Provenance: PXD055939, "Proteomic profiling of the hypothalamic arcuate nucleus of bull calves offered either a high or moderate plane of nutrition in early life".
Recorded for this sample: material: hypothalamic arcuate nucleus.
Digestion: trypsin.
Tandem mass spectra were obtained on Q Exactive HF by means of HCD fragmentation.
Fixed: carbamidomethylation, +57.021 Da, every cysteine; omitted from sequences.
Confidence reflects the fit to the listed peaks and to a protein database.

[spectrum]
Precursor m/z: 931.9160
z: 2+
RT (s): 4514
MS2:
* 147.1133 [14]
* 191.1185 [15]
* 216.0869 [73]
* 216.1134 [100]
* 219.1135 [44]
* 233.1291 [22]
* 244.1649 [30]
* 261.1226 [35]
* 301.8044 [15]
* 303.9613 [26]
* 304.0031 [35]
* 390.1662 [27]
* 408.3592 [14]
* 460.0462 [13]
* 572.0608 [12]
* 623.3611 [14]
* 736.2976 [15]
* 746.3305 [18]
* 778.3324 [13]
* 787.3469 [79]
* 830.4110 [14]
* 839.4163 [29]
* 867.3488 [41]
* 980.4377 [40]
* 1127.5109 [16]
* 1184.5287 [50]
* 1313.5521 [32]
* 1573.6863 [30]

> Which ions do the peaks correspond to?
147.1133 is y1 | 867.3488 is y7 | 980.4377 is y8 | 1127.5109 is y9 | 1184.5287 is y10 | 1573.6863 is y13 | 787.3469 is y13(2+) | 219.1135 is b2 | 191.1185 is a2 | 233.1291 is internal-PY-28 | 261.1226 is internal-PY | 390.1662 is internal-PYE

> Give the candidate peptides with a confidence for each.
FAAPYEGFICESDQTK - high

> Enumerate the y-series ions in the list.
y1, y7, y8, y9, y10 and y13.

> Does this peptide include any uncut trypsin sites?
No.

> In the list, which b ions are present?
b2.

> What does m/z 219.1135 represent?
At m/z 219.1135: b2, corresponding to the first 2 residues (FA), charge 1+.